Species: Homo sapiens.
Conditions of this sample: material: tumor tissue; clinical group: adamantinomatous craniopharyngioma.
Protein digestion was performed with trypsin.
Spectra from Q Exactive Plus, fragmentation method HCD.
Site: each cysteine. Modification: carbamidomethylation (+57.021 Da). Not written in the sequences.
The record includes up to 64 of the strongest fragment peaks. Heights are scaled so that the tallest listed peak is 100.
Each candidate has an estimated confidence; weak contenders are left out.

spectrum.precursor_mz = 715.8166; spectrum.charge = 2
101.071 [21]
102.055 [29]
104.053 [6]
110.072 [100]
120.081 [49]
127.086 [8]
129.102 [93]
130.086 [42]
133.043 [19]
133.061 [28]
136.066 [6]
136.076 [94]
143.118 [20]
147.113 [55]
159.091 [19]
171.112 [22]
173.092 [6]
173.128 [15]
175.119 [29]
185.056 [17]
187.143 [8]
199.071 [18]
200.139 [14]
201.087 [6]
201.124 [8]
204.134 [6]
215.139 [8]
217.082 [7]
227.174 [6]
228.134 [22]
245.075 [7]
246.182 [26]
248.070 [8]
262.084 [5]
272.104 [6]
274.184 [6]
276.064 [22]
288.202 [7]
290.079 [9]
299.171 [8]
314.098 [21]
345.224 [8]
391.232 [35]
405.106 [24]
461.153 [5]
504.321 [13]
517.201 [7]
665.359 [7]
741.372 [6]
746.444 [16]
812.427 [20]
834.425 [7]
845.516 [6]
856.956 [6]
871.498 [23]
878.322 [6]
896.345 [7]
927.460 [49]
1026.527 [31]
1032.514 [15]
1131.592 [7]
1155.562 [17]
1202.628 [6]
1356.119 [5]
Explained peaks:
mz,ion
136.076,Y immonium
120.081,F immonium
927.460,y7
1026.527,y8
175.119,y1
102.055,E immonium
405.106,b3
276.064,b2
812.427,y6
133.043,C(cam) immonium
1155.562,y9
248.070,a2
665.359,y5
274.184,y2
Likeliest peptide: DCEVDFVEYVR
ID confidence: 99%
Mods: only the fixed ones
Monoisotopic mass: 1429.6184 Da
Share of listed intensity explained: 33%
Cleavages seen: 7 of 10
Species: Homo sapiens
Residues the ladder does not order: D1-C2, V7-Y9